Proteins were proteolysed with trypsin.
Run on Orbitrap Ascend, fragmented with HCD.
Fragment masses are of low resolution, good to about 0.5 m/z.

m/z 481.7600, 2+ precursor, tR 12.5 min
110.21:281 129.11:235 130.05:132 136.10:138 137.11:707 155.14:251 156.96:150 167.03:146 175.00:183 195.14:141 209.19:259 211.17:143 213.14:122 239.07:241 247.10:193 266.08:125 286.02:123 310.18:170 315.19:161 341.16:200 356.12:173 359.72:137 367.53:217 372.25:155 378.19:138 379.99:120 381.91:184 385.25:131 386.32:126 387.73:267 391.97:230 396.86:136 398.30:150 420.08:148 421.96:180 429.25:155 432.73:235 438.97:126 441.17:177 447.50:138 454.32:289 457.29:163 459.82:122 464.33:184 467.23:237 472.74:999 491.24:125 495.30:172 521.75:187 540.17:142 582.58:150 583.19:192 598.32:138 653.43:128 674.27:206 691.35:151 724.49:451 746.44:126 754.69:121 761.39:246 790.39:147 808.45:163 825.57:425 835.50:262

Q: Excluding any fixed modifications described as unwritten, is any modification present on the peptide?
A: Yes. To report: a heavy SILAC label on K9.

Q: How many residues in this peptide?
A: The peptide has 9 residues.

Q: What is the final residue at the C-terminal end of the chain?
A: K (lysine).

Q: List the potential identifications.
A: HTAAQLGEK[+8.0142] - 99%

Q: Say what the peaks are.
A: y1-H2O = 137.11 | y1 = 155.14 | a2 = 211.17 | b2 = 239.07 | b3 = 310.18 | y3 = 341.16 | y4 = 454.32 | p-H2O²⁺ = 472.74 | b5-H2O = 491.24 | y6 = 653.43 | y7 = 724.49 | b8-H2O = 790.39 | b8 = 808.45 | y8 = 825.57

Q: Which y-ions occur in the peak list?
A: y1, y3, y4, y6, y7 and y8.